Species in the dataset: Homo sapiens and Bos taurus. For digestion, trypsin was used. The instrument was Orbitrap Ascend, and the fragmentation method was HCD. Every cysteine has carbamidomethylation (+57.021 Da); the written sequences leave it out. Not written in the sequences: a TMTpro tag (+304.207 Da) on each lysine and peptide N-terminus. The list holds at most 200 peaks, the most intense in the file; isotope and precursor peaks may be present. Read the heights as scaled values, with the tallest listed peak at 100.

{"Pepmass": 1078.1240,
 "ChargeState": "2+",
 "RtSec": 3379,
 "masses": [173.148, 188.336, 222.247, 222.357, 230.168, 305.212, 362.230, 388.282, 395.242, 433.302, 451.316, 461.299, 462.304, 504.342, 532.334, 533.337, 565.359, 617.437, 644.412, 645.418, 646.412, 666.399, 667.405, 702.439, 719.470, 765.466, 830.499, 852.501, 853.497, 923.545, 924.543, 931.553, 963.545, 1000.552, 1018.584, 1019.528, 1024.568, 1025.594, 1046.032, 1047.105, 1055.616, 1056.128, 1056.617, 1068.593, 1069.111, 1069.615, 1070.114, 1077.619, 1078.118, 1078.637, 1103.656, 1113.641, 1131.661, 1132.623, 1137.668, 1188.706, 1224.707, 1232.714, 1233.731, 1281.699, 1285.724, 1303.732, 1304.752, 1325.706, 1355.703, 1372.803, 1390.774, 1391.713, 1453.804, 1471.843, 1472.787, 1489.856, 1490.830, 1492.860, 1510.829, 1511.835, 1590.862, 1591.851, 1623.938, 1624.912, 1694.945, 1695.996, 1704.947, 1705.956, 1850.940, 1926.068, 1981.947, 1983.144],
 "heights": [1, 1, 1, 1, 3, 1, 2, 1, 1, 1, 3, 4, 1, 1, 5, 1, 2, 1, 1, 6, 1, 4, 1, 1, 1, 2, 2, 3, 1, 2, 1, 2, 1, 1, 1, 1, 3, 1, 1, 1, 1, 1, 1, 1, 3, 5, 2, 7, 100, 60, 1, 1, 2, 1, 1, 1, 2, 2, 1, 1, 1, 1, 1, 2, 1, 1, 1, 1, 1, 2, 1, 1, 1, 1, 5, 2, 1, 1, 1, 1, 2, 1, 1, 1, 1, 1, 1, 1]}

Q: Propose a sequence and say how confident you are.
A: GVAIGQTSLTASVTNK 99%

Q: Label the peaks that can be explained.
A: 305.212 -> tag ion, 362.230 -> b(1), 433.302 -> a(2), 451.316 -> y(1), 461.299 -> b(2), 462.304 -> b(2) 13C, 504.342 -> a(3), 532.334 -> b(3), 533.337 -> b(3) 13C, 565.359 -> y(2), 645.418 -> b(4), 666.399 -> y(3), 667.405 -> y(3) 13C, 702.439 -> b(5), 765.466 -> y(4), 830.499 -> b(6), 852.501 -> y(5), 853.497 -> y(5) 13C, 923.545 -> y(6), 924.543 -> y(6) 13C, 931.553 -> b(7), 1000.552 -> b(8)-H2O, 1018.584 -> b(8), 1024.568 -> y(7), 1069.111 -> precursor-H2O++, 1069.615 -> precursor-NH3++, 1070.114 -> precursor-NH3++ 13C, 1078.118 -> precursor++, 1113.641 -> b(9)-H2O, 1131.661 -> b(9), 1137.668 -> y(8), 1224.707 -> y(9), 1232.714 -> b(10), 1285.724 -> b(11)-H2O, 1303.732 -> b(11), 1390.774 -> b(12), 1453.804 -> y(11), 1471.843 -> b(13)-H2O, 1472.787 -> b(13)-NH3, 1489.856 -> b(13), 1510.829 -> y(12), 1511.835 -> y(12) 13C, 1590.862 -> b(14), 1623.938 -> y(13), 1694.945 -> y(14), 1704.947 -> b(15), 1705.956 -> b(15) 13C

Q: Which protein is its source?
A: Nuclear pore membrane glycoprotein 210 (NUP210, Q8TEM1, Homo sapiens), residues 1048 to 1063.

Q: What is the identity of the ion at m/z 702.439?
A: m/z 702.439 = b(5); the first 5 residues (GVAIG), charge 1+.

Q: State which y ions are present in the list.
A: y1, y2, y3, y4, y5, y6, y7, y8, y9, y11, y12, y13 and y14.

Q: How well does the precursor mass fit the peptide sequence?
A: That is an error of -7.9 ppm, since the calculated m/z is 1078.1325.